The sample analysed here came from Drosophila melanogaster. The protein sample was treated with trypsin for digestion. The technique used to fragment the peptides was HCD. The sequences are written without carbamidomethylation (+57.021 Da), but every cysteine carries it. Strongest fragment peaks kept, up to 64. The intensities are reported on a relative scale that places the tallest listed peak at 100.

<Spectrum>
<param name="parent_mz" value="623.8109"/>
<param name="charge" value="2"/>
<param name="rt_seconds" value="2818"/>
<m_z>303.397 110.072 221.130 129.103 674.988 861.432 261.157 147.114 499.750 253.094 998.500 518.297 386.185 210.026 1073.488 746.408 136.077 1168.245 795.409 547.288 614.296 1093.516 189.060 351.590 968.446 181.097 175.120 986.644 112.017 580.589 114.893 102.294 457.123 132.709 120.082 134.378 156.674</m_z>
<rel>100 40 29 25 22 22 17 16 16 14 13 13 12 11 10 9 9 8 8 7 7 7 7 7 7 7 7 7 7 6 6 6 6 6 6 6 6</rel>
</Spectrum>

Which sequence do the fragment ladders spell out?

Precursor m/z = 623.8109, charge = 2+, neutral mass = 1245.607 Da.

Take water plus a proton (19.018) as the start and read the y series from the C-terminus:
y1 147.114: +128.096 = K
y2 261.157: +114.043 = N
y4 518.297: +257.140 = perhaps E + K, or R + T (order unknown)
y6 746.408: +228.111 = perhaps D + L/I, or E + V, or M + P (order unknown)
y7 861.432: +115.024 = D
y8 998.500: +137.068 = H
Final y -> MH+: 248.11 = perhaps F + T (order unknown)

b series, read from the N-terminus, beginning at a proton (1.007):
b(n) 386.185: +385.178 = an open gap
b(n) 614.296: +228.111 = perhaps D + L/I, or E + V, or M + P (order unknown)

b 614.296 plus y 746.408 differs from the neutral mass plus two protons by 113.08 = L/I
b 614.296 plus y 518.297 differs from the neutral mass plus two protons by 115.03 = D

The steps fix <248.11>HDLD<257.140>NK, where a mass stands for residues that they leave open. L stands for leucine or isoleucine, which have the same mass.

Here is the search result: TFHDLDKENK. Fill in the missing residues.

The gap of 248.11 is TF, calculated 248.116.
The gap of 257.140 is KE, calculated 257.138.
Calculated mass 1245.599 Da; observed 1245.607 Da.

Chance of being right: 99%
Identified fragments: 110.072 is imm(H); 120.082 is imm(F); 129.103 is y1-H2O; 147.114 is y1; 221.130 is a2; 253.094 is int. HD; 261.157 is y2; 386.185 is b3; 499.750 is y8++; 518.297 is y4; 614.296 is b5; 746.408 is y6; 861.432 is y7; 968.446 is b8-H2O; 998.500 is y8